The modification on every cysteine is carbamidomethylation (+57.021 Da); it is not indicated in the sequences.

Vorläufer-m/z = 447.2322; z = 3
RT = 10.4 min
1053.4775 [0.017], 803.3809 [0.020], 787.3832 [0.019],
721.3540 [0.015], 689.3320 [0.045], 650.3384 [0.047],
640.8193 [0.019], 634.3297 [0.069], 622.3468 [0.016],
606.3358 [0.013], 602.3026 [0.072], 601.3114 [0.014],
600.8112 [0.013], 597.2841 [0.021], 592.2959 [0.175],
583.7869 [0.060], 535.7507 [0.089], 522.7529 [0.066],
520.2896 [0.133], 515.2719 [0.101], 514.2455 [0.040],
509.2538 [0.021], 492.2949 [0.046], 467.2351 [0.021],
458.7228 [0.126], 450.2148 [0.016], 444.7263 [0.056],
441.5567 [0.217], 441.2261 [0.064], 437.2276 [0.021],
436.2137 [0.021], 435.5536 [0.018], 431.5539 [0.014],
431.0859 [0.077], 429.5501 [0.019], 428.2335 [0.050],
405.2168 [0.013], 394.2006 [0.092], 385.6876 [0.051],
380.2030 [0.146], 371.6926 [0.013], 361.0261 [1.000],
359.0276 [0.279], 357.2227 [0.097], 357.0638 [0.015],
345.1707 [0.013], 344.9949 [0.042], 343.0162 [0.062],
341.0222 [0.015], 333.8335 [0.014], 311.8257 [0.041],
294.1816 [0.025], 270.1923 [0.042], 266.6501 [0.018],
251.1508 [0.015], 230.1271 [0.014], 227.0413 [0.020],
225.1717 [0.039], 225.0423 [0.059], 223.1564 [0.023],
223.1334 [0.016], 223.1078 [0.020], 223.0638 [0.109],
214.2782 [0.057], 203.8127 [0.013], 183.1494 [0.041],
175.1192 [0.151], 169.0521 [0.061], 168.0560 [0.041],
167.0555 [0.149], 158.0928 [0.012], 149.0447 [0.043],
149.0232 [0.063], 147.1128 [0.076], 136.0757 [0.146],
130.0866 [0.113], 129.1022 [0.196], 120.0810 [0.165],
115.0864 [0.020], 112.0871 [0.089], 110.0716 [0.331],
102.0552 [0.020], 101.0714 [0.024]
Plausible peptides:
* RLSYNSSSNRR [high, 99%]
Modifications: none | Precursor error: -0.4 ppm | Explained intensity: 30% | Bond coverage: 9 of 10 | Species: Dreissena polymorpha | Residues the ladder does not order: N9-R10
Peaks accounted for: 112.0871 (R-NH3 immonium) | 136.0757 (Y immonium) | 158.0928 (y1-NH3) | 175.1192 (y1) | 223.1334 (y3^2+) | 266.6501 (y4^2+) | 270.1923 (b2) | 345.1707 (y6-NH3^2+) | 357.2227 (b3) | 428.2335 (y3-NH3) | 441.2261 (p-H2O^3+) | 441.5567 (p-NH3^3+) | 492.2949 (a4) | 515.2719 (y4-NH3) | 520.2896 (b4) | 535.7507 (y9^2+) | 583.7869 (y10-NH3^2+) | 592.2959 (y10^2+) | 601.3114 (y5-H2O) | 602.3026 (y5-NH3) | 606.3358 (a5) | 634.3297 (b5) | 689.3320 (y6-NH3) | 721.3540 (b6) | 803.3809 (y7-NH3) | 1053.4775 (y9-NH3)

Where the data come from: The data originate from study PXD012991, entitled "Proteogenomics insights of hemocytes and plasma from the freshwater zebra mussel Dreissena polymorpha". The specimen is from Dreissena polymorpha. Protease: trypsin. The spectra were recorded on Q Exactive.